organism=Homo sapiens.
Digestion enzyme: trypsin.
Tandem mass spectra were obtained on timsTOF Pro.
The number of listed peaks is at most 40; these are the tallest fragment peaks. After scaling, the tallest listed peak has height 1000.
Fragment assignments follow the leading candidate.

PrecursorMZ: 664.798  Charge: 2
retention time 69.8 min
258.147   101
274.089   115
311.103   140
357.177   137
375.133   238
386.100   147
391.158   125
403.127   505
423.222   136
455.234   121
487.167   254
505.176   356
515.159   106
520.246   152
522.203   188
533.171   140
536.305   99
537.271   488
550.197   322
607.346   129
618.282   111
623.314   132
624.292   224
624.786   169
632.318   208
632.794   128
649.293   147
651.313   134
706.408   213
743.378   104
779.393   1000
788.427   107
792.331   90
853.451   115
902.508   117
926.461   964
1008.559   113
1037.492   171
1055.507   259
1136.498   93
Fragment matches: y3 (423.222); y4 (537.271); y6 (779.393); y7 (926.461); y8 (1055.507); b2 (274.089); b3 (403.127); b4 (550.197); b6 (792.331); y2-H2O (258.147); y4-NH3 (520.246); y5-NH3 (649.293); y8-H2O (1037.492); b3-NH3 (386.100); b4-NH3 (533.171); a3 (375.133); a4 (522.203); int(LEN) (357.177); int(NEF) (391.158)
Candidates:
1. (fo)-MNEFLENFEK (confidence 90%)
Elemental formula: C59H85N13O20S
Explained intensity: 63%
Bonds covered: 5 of 9
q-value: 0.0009
From protein: Protein NipSnap homolog 3A (NIPSNAP3A, Q9UFN0)
Protein positions: 49-58
Taxon: Homo sapiens
Measured neutral mass: 1327.581 Da